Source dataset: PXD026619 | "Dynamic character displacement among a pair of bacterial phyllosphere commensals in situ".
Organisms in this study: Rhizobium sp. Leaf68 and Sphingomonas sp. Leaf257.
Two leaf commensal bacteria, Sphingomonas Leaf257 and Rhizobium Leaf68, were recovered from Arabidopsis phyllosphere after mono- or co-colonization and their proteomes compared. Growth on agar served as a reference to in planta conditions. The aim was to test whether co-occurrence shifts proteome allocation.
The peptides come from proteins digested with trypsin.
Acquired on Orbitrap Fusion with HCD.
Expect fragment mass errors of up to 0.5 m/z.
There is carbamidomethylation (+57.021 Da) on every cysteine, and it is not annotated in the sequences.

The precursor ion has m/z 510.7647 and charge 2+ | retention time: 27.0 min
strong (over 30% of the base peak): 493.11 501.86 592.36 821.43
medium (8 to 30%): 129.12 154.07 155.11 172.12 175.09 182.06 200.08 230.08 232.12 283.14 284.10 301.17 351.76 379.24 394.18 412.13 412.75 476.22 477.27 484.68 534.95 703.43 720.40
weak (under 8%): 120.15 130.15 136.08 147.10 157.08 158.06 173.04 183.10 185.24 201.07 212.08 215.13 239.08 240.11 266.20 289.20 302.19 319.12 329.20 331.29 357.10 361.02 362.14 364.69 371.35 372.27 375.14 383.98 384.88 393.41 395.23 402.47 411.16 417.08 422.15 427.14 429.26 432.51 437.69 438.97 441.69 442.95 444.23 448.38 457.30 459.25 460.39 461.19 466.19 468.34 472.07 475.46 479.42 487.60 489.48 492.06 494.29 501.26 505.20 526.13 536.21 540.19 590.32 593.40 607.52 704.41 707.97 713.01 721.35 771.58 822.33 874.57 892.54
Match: QATQVNFGR (99%)
PTMs: none | Chemical formula: C43H69N15O14 | Monoisotopic mass: 1019.5148 Da | Precursor mass error: +0.0 ppm | Explained intensity: 57% | Bond coverage: 8 of 8 | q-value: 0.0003
Annotation:
immonium F: 120.15
y1-H2O: 157.08
y1-NH3: 158.06
a2: 172.12
y1: 175.09
b2-H2O: 182.06
b2: 200.08
y2-NH3: 215.13
y2: 232.12
b3-H2O: 283.14
b3: 301.17
y3: 379.24
b4-NH3: 412.13
b4: 429.26
y4-NH3: 476.22
y4: 493.11
y4 13C: 494.29
parent-H2O 2+: 501.86
y5: 592.36
y5 13C: 593.40
y6-NH3: 703.43
y6-NH3 13C: 704.41
y6: 720.40
y6 13C: 721.35
y7: 821.43
y7 13C: 822.33
y8: 892.54